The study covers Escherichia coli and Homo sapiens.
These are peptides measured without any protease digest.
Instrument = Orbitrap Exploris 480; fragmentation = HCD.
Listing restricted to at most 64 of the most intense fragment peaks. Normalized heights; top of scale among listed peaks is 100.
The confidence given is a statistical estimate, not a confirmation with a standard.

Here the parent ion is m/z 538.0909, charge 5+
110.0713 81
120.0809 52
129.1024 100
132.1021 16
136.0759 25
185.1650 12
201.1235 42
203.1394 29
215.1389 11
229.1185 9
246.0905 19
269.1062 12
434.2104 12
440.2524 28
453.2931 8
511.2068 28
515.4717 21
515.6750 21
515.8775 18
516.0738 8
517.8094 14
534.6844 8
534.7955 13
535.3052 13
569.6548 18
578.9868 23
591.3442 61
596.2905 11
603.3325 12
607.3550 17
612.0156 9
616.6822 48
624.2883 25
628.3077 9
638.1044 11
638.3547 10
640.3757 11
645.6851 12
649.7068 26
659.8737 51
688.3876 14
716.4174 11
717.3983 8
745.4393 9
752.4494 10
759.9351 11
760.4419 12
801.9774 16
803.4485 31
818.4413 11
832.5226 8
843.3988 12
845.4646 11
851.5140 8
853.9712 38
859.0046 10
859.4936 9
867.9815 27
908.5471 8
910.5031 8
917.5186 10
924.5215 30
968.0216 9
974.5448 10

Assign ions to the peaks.
m/z 132.10: y_1
m/z 453.29: y_7(2+)
m/z 517.81: y_8(2+)
m/z 591.34: y_9(2+)
m/z 659.87: y_10(2+)
m/z 440.25: y_10(3+)
m/z 716.42: y_11(2+)
m/z 759.94: y_12(2+)
m/z 803.45: y_13(2+)
m/z 853.97: y_14(2+)
m/z 569.65: y_14(3+)
m/z 910.50: y_15(2+)
m/z 607.36: y_15(3+)
m/z 968.02: y_16(2+)
m/z 645.69: y_16(3+)
m/z 688.39: y_17(3+)
m/z 269.11: b_2
m/z 511.21: b_4
m/z 624.29: b_5
m/z 434.21: b_7(2+)
m/z 628.31: b_11(2+)
m/z 845.46: y_14-NH3(2+)
m/z 534.68: precursor-NH3(5+)
m/z 201.12: internal-SI
m/z 215.14: internal-IT
m/z 229.12: internal-DI
m/z 110.07: Imm-H
m/z 120.08: Imm-F
m/z 136.08: Imm-Y
m/z 760.44: y_12(2+)+i

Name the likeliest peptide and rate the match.
HMQNIKDITSSIHFEAYRVKRL
Confidence in the match: 0.99